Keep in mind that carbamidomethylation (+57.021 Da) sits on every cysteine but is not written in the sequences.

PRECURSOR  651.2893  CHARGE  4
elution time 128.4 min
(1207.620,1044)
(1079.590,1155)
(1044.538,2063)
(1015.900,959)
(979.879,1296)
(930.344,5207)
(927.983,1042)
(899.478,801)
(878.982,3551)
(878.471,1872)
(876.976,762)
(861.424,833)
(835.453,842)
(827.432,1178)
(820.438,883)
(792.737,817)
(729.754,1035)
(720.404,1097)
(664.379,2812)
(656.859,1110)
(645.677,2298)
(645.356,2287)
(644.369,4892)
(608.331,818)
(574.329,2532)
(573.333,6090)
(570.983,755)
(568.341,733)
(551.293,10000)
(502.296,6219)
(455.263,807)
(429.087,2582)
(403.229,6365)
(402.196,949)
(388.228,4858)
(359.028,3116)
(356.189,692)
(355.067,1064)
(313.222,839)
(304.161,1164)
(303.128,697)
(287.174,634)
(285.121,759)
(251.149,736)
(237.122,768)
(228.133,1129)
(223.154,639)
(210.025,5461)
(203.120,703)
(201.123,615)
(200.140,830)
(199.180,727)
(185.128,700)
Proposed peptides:
1. SSQVWDGHDMDHYADDVAAVVER	0.90
Modifications: none
Formula: C110H160N32O40S
Calculated monoisotopic mass: 2601.1190 Da
Share of listed intensity explained: 33%
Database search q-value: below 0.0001
Protein's organism: Pseudomonas aeruginosa
Residues whose order the peaks leave open: S1-Q3, W5-D16, E22-R23
Assignments:
403.23: y3
502.30: y4
573.33: y5
930.34: b16^2
644.37: y6
979.88: b17^2
304.16: y2
402.20: b4
285.12: b3-H2O
303.13: b3
287.17: y5^2

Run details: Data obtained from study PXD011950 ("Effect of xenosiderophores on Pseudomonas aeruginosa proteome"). Organism: Pseudomonas aeruginosa PAO1. Cells lysed by sonication; protein precipitated with ammonium acetate in methanol, reduced, alkylated and digested with trypsin; nanoLC-MS/MS on an EASY-nLC 1000 with a Q Exactive Plus, label-free shotgun proteomics. Recorded for this sample: strain: PAO1; material: cell lysate; medium: iron-starvation medium. Protein cleavage by trypsin.